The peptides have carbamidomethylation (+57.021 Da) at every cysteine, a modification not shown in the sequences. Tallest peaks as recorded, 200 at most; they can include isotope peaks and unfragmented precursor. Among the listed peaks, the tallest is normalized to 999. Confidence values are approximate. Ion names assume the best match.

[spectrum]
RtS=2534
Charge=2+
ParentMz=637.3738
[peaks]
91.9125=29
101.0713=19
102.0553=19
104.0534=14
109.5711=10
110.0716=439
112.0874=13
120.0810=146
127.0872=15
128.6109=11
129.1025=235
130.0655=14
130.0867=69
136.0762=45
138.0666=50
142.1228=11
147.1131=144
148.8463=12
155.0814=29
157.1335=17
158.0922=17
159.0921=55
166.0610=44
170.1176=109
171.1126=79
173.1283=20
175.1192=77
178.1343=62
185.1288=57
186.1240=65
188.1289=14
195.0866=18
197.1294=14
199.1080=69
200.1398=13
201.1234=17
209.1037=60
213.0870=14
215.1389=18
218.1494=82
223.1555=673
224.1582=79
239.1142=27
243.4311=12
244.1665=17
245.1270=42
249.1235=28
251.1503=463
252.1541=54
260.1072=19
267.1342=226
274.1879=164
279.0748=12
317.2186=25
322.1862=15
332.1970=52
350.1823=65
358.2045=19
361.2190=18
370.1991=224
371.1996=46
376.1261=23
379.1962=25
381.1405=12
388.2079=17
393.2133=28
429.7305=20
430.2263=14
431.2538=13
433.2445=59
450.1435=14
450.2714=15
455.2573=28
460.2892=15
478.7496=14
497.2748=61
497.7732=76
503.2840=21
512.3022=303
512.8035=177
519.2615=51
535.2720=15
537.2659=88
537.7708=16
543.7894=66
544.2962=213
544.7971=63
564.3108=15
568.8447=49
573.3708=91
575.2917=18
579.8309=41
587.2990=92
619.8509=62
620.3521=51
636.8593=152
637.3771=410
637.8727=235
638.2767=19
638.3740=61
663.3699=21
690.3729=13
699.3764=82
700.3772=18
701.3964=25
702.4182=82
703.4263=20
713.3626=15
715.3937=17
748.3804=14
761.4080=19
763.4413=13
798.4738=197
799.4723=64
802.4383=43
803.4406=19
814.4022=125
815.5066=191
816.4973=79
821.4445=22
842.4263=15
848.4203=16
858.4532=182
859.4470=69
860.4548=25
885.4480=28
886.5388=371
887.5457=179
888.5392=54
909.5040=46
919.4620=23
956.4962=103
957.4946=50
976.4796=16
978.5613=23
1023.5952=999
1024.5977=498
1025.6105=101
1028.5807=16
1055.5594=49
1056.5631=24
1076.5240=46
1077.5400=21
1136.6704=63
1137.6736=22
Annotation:
102.0553  E immonium
110.0716  H immonium
112.0874  R-NH3 immonium
157.1335  int(AL-CO)
158.0922  y1-NH3
175.1192  y1
185.1288  int(AL)
209.1037  int(HA)
223.1555  a2
224.1582  a2 M+1
245.1270  y2-NH3
251.1503  b2
252.1541  b2 M+1
322.1862  int(IHA)
361.2190  y3
370.1991  b3-H2O
371.1996  b3-H2O M+1
388.2079  b3
460.2892  y4
512.3022  y9++
512.8035  y9++ M+1
568.8447  y10++
573.3708  y5
637.3771  precursor++
702.4182  y6
703.4263  y6 M+1
798.4738  y7-NH3
799.4723  y7-NH3 M+1
815.5066  y7
886.5388  y8
887.5457  y8 M+1
1023.5952  y9
1024.5977  y9 M+1
1136.6704  y10
1137.6736  y10 M+1
Top hit: HIHALELVVSR
Reliability: almost certain
Elemental formula: C57H96N18O15
Matched intensity: 53%
Bonds covered: 9 of 10
Source protein: Breast cancer type 1 susceptibility protein (BRCA1, P38398)
Protein positions: 619-629
Taxon: Homo sapiens
Precursor neutral mass: 1272.733 Da

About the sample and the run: Derived from Homo sapiens. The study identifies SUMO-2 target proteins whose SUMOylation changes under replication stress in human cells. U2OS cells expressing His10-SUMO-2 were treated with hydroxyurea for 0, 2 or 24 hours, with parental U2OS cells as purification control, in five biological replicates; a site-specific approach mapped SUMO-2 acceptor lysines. Conditions of this sample: strain: U2OS; treatment: hydroxyurea; time: 2 h; extract: His10-SUMO-2 conjugate purification (denaturing). The proteins had been digested by trypsin. The technique used to fragment the peptides was HCD.